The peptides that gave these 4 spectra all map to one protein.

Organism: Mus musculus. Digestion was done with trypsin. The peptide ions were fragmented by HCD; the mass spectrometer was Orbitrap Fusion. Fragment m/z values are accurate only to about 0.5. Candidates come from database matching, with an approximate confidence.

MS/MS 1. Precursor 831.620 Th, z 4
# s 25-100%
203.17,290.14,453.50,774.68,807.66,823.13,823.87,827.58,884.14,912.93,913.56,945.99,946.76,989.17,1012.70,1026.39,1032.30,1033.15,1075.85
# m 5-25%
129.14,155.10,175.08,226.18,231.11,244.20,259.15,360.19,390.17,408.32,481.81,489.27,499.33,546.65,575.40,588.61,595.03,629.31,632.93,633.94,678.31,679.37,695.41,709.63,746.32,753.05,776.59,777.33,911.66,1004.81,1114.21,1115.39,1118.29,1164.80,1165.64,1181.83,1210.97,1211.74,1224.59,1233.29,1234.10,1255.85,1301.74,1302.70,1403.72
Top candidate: VMEEVSAIHTSQDDRSSASTTEFHCVADDR, near certain, 99%
Fragment matches: {"175.08": "y1", "203.17": "a2", "231.11": "b2", "290.14": "y2", "360.19": "b3", "408.32": "y7²⁺", "481.81": "y8²⁺", "489.27": "b4", "575.40": "y5", "678.31": "y6", "679.37": "y6 iso1", "746.32": "b7", "884.14": "y24³⁺", "912.93": "y25³⁺", "945.99": "y26³⁺", "989.17": "y27³⁺", "1075.85": "y29³⁺", "1114.21": "y20²⁺", "1164.80": "y21²⁺", "1181.83": "b22²⁺", "1233.29": "y22²⁺"}

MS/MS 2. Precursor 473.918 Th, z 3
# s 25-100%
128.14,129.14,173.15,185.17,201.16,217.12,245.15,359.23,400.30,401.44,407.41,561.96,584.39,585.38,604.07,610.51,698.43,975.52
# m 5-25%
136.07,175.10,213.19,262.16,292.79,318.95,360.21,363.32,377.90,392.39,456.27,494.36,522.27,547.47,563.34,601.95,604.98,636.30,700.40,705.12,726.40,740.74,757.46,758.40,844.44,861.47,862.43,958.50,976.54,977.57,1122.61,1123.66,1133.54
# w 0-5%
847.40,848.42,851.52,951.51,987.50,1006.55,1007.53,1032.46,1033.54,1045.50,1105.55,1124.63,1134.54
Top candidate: VTPFNYNPSPRK, near certain, 99%
Fragment matches: {"136.07": "imm Y", "173.15": "a2", "201.16": "b2", "292.79": "y5²⁺", "400.30": "y3", "407.41": "y10³⁺", "561.96": "y9²⁺", "584.39": "y5", "585.38": "y5 iso1", "610.51": "y10²⁺", "698.43": "y6", "844.44": "y7-NH3", "861.47": "y7", "862.43": "y7 iso1", "958.50": "y8-NH3", "975.52": "y8", "976.54": "y8 iso1", "1105.55": "y9-NH3", "1122.61": "y9", "1123.66": "y9 iso1"}

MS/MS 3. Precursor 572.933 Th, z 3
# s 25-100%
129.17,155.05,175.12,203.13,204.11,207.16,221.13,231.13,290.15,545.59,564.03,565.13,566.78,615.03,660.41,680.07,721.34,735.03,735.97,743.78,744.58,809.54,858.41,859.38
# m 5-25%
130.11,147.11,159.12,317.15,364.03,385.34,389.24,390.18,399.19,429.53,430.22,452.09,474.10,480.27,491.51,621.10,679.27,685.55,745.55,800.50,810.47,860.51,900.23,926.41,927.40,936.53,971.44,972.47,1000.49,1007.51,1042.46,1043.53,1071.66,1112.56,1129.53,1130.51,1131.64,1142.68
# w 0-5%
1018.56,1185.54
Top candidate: VMEEVSAIHTSQDDR, near certain, 99%
Fragment matches: {"175.12": "y1", "203.13": "a2", "231.13": "b2", "290.15": "y2", "565.13": "y10²⁺", "615.03": "y11²⁺", "679.27": "y12²⁺", "721.34": "y6", "743.78": "y13²⁺", "800.50": "y14-H2O²⁺", "809.54": "y14²⁺", "858.41": "y7", "971.44": "y8", "972.47": "y8 iso1", "1042.46": "y9", "1129.53": "y10", "1130.51": "y10 iso1"}

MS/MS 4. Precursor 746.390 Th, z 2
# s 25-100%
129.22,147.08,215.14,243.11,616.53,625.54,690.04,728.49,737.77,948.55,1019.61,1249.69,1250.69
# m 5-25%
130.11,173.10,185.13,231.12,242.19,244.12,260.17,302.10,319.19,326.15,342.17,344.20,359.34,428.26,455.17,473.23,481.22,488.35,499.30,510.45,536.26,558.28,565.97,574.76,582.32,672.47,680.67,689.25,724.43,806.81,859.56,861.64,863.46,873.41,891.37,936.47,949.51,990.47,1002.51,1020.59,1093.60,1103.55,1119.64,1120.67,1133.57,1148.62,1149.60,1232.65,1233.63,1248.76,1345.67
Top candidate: LETEASNMKEVLK, near certain, 99%
Fragment matches: {"129.22": "y1-H2O", "147.08": "y1", "215.14": "a2", "242.19": "y2-H2O", "243.11": "b2", "260.17": "y2", "326.15": "b3-H2O", "342.17": "y3-NH3", "344.20": "b3", "359.34": "y3", "455.17": "b4-H2O", "473.23": "b4", "488.35": "y4", "510.45": "y9²⁺", "558.28": "b10-H2O²⁺", "565.97": "y10-H2O²⁺", "574.76": "y10²⁺", "616.53": "y5", "625.54": "y11²⁺", "690.04": "y12²⁺", "737.77": "p-H2O²⁺", "861.64": "y7", "948.55": "y8", "949.51": "y8 iso1", "1002.51": "y9-NH3", "1019.61": "y9", "1020.59": "y9 iso1", "1133.57": "b10", "1148.62": "y10", "1149.60": "y10 iso1", "1232.65": "b11", "1233.63": "b11 iso1", "1249.69": "y11", "1250.69": "y11 iso1", "1345.67": "b12"}

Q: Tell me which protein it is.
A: Adenomatous polyposis coli protein (Apc, Q61315).